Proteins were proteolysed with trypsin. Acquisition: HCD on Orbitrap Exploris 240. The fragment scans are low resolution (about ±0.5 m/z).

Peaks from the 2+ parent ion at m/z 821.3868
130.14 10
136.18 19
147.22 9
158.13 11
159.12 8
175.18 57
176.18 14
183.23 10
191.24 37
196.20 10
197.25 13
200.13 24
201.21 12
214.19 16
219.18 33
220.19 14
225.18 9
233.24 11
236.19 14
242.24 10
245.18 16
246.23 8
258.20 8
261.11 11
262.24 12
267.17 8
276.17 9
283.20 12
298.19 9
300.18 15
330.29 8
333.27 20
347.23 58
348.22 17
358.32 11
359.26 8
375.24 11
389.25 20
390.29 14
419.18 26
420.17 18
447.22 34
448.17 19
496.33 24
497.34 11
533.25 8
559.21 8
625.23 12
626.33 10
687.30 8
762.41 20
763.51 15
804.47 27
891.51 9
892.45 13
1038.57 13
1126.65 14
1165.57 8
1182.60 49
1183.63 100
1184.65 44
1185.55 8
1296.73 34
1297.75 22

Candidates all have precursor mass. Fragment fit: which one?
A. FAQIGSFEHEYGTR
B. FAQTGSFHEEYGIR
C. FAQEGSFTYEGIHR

Candidate A: FAQIGSFEHEYGTR. b and y ions matched in the spectrum: 11 for A, 5 for B and 4 for C.

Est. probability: 0.99
Annotation: 136.18 [imm Y], 158.13 [y1-NH3], 175.18 [y1], 191.24 [a2], 219.18 [b2], 258.20 [y2-H2O], 276.17 [y2], 330.29 [b3-NH3], 333.27 [y3], 347.23 [b3], 496.33 [y4], 625.23 [y5], 762.41 [y6], 891.51 [y7], 1038.57 [y8], 1165.57 [y10-NH3], 1182.60 [y10]